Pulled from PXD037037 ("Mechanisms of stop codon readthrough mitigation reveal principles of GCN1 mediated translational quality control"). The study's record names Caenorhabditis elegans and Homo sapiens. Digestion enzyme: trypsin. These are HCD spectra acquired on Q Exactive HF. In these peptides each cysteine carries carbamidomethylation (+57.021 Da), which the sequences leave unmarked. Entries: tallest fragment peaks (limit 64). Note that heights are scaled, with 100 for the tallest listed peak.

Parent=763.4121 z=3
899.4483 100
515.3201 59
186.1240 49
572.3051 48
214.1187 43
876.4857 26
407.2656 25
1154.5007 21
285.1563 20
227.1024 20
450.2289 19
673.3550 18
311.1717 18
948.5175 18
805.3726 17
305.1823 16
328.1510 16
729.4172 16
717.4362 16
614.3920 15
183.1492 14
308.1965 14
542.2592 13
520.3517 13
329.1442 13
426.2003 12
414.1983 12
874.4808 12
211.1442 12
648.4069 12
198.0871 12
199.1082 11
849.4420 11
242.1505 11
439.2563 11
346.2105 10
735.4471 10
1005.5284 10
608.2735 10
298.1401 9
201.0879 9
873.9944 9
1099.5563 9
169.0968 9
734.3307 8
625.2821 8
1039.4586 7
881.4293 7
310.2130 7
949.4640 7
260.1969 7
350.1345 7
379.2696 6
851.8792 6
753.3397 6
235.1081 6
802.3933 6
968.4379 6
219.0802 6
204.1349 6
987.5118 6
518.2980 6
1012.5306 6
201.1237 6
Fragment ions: 183.1492 [internal PL-CO]; 186.1240 [a2]; 199.1082 [internal TP]; 201.0879 [internal AE]; 201.1237 [internal SL]; 211.1442 [internal PL]; 214.1187 [b2]; 227.1024 [internal PE]; 242.1505 [internal LQ]; 285.1563 [b3]; 298.1401 [internal PEA]; 308.1965 [internal PPL]; 310.2130 [internal PLV]; 328.1510 [internal PET]; 329.1442 [internal AEQ]; 346.2105 [y3]; 407.2656 [internal PPLV]; 414.1983 [b4]; 426.2003 [internal AEQP]; 450.2289 [y8^2]; 520.3517 [internal PPLVL]; 542.2592 [b5]; 572.3051 [y5]; 625.2821 [internal PETPEA]; 648.4069 [internal PPLVLQ]; 673.3550 [y6]; 802.3933 [y7]; 849.4420 [b8]; 873.9944 [y16^2]; 881.4293 [y8-H2O]; 899.4483 [y8]; 948.5175 [b9]; 1012.5306 [y9]; 1099.5563 [y10]
Possible peptides: {"NVAEQPPLVLQSLPETPEAQK": "high"}
Mods: none
Calculated monoisotopic mass: 2287.2060 Da
Error: +3.7 ppm
Source protein: DUF4476 domain-containing protein (CELE_R148.3, Q8ITY8)
Residues: 248-268
Precursor neutral mass: 2287.214 Da
Stretches of unproven order: N1-V2, P6-L8, L10-Q11, P17-E18, A19-K21
Likely interfering peptide: KTEPYDAYADMEFDVPIGTK, 3+, precursor 764.03. Ions: 305.1823 [y3]; 515.3201 [y5]; 614.3920 [y6]; 729.4172 [y7]; 805.3726 [b7]; 876.4857 [y8]; 968.4379 [b8]; 1005.5284 [y9]; 1154.5007 [b10]